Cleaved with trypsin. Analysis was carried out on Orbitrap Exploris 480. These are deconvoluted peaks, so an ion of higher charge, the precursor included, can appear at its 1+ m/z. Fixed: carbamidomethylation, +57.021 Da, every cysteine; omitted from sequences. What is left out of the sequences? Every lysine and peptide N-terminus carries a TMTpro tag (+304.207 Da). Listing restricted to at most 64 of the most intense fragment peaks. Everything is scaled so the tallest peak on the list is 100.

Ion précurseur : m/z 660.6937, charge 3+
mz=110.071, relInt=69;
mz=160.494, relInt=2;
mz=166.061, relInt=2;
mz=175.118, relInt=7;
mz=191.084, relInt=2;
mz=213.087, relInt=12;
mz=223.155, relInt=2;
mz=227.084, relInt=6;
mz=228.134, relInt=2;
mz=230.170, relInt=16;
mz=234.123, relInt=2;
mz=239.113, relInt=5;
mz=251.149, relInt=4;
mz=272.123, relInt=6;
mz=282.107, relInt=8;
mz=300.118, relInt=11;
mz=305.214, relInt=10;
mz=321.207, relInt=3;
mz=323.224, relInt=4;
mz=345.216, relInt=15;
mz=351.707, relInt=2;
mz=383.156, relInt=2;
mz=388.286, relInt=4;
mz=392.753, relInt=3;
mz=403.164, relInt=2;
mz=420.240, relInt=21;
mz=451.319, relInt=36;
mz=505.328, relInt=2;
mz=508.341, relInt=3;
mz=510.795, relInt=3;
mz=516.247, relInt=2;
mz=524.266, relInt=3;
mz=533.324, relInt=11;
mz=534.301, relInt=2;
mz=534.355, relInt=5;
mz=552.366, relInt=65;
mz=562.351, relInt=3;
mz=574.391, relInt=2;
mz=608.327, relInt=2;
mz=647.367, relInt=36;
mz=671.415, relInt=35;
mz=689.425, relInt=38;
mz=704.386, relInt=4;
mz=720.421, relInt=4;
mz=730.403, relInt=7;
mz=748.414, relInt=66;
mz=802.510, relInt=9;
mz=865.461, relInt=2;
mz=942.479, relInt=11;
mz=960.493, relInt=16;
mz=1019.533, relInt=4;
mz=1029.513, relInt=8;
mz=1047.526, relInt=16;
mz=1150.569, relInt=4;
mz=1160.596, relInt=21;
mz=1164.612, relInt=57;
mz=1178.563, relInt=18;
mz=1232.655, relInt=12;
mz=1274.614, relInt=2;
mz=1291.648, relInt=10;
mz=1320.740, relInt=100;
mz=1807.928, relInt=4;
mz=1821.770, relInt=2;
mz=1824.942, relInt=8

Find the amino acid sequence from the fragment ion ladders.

The uncharged mass of the precursor at m/z 660.6937 (3+) is 1979.059 Da.

y-ion series, C-terminus onward, starting at 19.018 (water plus a proton):
y1 451.319: +432.301 = K(+304.21)
y2 552.366: +101.047 = T
y3 689.425: +137.059 = H
y4 802.510: +113.085 = L/I
y ion 1232.655: +430.145 = residues left unassigned
What is left from the last y ion to MH+: 747.41 = residues left unassigned

With a proton (1.007) as the starting point, the b ladder from the N-terminus reads:
b1 420.240: +419.233 = D with the terminal +304.21
b2 533.324: +113.084 = L/I
b3 647.367: +114.043 = N
b4 748.414: +101.047 = T
b6 960.493: +212.079 = perhaps D + P (order unknown)
b7 1047.526: +87.033 = S
b8 1178.563: +131.037 = M
b9 1291.648: +113.085 = L/I
Last b -> MH+ - H2O (whole peptide): 670.41 = residues left unassigned

These singly charged ions give only part of the sequence: DLNT[gap 212.079]SMLHTK. Read L as L or I.

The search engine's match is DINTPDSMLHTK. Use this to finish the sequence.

PD accounts for the 212.079 gap (calc. 212.080).
Its calculated mass is 1979.064 Da, and the precursor gives 1979.059.

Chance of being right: 99%
Fragment assignments: immonium H at 110.071, b4 at 748.414, y2 at 552.366, y3 at 689.425, y1 at 451.319, b3 at 647.367, y3-H2O at 671.415, b1 at 420.240, b8 at 1178.563, b7 at 1047.526, b6 at 960.493, y3²⁺ at 345.216, y8 at 1232.655, internal PD at 213.087, internal PDS at 300.118, b2 at 533.324, b6-H2O at 942.479, intact tag at 305.214, b9 at 1291.648, y4 at 802.510, b7-H2O at 1029.513, internal PDS-H2O at 282.107, b4-H2O at 730.403, internal HT at 239.113, y2-H2O at 534.355, a4 at 720.421, a8 at 1150.569, internal LH at 251.149, a7 at 1019.533, y6²⁺ at 510.795, y4-H2O²⁺ at 392.753, a2 at 505.328, internal LH-CO at 223.155, b9-NH3 at 1274.614, internal IN at 228.134